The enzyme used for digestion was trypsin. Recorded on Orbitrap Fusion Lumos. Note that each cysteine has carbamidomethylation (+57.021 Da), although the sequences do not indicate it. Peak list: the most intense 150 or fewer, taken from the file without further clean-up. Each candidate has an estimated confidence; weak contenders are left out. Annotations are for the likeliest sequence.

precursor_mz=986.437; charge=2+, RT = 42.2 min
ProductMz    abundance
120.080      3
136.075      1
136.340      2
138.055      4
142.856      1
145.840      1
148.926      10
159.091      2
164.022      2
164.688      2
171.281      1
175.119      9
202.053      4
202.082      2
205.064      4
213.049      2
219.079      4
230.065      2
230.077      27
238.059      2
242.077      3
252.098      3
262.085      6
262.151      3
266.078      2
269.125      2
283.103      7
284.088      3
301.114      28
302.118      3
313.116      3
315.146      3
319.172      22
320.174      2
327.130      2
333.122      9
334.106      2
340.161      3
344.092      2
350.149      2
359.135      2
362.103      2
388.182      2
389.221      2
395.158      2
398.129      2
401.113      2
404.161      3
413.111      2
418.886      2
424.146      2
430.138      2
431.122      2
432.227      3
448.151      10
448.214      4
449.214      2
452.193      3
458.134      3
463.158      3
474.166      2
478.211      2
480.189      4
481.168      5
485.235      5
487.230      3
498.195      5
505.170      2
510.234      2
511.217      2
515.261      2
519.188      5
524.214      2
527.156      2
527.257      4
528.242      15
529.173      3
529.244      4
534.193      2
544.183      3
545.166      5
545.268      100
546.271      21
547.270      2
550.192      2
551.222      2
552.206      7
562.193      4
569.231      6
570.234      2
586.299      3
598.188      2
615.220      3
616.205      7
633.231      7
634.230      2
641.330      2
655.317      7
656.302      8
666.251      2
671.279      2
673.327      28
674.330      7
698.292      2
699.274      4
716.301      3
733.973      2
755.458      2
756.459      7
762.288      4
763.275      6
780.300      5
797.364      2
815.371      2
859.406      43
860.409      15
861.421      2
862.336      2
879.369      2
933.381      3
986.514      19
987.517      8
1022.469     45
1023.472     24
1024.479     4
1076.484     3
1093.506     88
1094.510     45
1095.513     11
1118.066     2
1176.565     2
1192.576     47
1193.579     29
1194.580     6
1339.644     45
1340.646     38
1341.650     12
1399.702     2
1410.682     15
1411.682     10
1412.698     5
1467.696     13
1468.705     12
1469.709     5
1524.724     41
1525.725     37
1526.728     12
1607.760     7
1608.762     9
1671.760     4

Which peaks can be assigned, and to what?
120.080,F immonium
136.075,Y immonium
159.091,W immonium
175.119,y1
202.082,a2
205.064,int. M[Oxidation]G
213.049,b2-17
219.079,int. AM[Oxidation]
230.077,b2
262.085,int. M[Oxidation]GG
262.151,y2
283.103,b3-18
284.088,b3-17
301.114,b3
302.118,b3 iso1
315.146,int. WQ
319.172,y3
320.174,y3 iso1
333.122,int. AM[Oxidation]GG
334.106,int. DAM[Oxidation]
350.149,int. YW
389.221,int. AFVA
430.138,b4-18
431.122,b4-17
448.151,b4
448.214,y4
449.214,y4 iso1
478.211,int. YWQ
498.195,b6-64
505.170,b5
527.257,y5-18
528.242,y5-17
529.244,y5-17 iso1
544.183,b6-18
545.166,b6-17
545.268,y5
546.271,y5 iso1
547.270,y5 iso2
562.193,b6
569.231,b7-64
570.234,b7-64 iso1
615.220,b7-18
616.205,b7-17
633.231,b7
634.230,b7 iso1
655.317,y6-18
656.302,y6-17
673.327,y6
674.330,y6 iso1
716.301,b8-64
762.288,b8-18
763.275,b8-17
780.300,b8
815.371,b9-64
859.406,y7
860.409,y7 iso1
862.336,b9-17
879.369,b9
933.381,b10-17
1022.469,y8
1023.472,y8 iso1
1024.479,y8 iso2
1076.484,y9-17
1093.506,y9
1094.510,y9 iso1
1095.513,y9 iso2
1192.576,y10
1193.579,y10 iso1
1194.580,y10 iso2
1339.644,y11
1340.646,y11 iso1
1341.650,y11 iso2
1410.682,y12
1411.682,y12 iso1
1467.696,y13
1468.705,y13 iso1
1469.709,y13 iso2
1524.724,y14
1525.725,y14 iso1
1526.728,y14 iso2
1607.760,y15-64
1608.762,y15-64 iso1
1671.760,y15

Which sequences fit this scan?
NDAM[Oxidation]GGAFVAYWQPEGSR [almost certain, 99%]

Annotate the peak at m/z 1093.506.
m/z 1093.506 = y9; the last 9 residues (AYWQPEGSR), charge 1+.

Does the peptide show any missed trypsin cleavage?
No missed cleavages.